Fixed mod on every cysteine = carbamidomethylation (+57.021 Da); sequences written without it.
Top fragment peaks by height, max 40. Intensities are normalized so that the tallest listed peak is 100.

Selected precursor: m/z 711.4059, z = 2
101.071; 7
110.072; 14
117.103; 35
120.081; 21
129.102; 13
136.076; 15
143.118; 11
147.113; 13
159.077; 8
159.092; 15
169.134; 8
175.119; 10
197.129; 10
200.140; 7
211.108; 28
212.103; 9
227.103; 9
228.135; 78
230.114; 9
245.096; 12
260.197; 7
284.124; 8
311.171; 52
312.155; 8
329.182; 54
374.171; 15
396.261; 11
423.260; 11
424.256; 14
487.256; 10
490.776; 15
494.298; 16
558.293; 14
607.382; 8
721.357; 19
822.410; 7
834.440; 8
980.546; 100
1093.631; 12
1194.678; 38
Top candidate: VQTLPEFIAYLK
Estimated confidence: 99%
Formula: C69H108N14O18
Monoisotopic mass: 1420.7966 Da
Share of listed intensity explained: 79%
Bonds covered: 8 of 11
Taxon: Cupriavidus necator
Observed mass: 1420.797 Da
Fragment matches:
101.071; 7 immonium Q
110.072; 14 unknown
117.103; 35 unknown
120.081; 21 immonium F
129.102; 13 y1-H2O
136.076; 15 immonium Y
143.118; 11 unknown
147.113; 13 y1
159.077; 8 unknown
159.092; 15 unknown
169.134; 8 unknown
175.119; 10 unknown
197.129; 10 unknown
200.140; 7 a2
211.108; 28 b2-NH3
212.103; 9 internal QT-H2O
227.103; 9 internal PE
228.135; 78 b2
230.114; 9 internal QT
245.096; 12 unknown
260.197; 7 y2
284.124; 8 unknown
311.171; 52 b3-H2O
312.155; 8 b3-NH3
329.182; 54 b3
374.171; 15 internal PEF
396.261; 11 unknown
423.260; 11 y3
424.256; 14 b4-H2O
487.256; 10 internal LPEF
490.776; 15 y8^2+
494.298; 16 y4
558.293; 14 internal PEFIA
607.382; 8 y5
721.357; 19 internal PEFIAY
822.410; 7 unknown
834.440; 8 unknown
980.546; 100 y8
1093.631; 12 y9
1194.678; 38 y10

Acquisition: The specimen is from Cupriavidus necator H16. Recorded for this sample: strain: H16 (DSM 428); genome: GCA_000009285.2; material: whole cells; setting: chemostat steady state; medium: minimal medium, ammonium limitation (fructose carbon source); dilution rate: 0.25 per hour. The proteins underwent trypsin digestion. Spectra were recorded on Q Exactive HF using HCD fragmentation.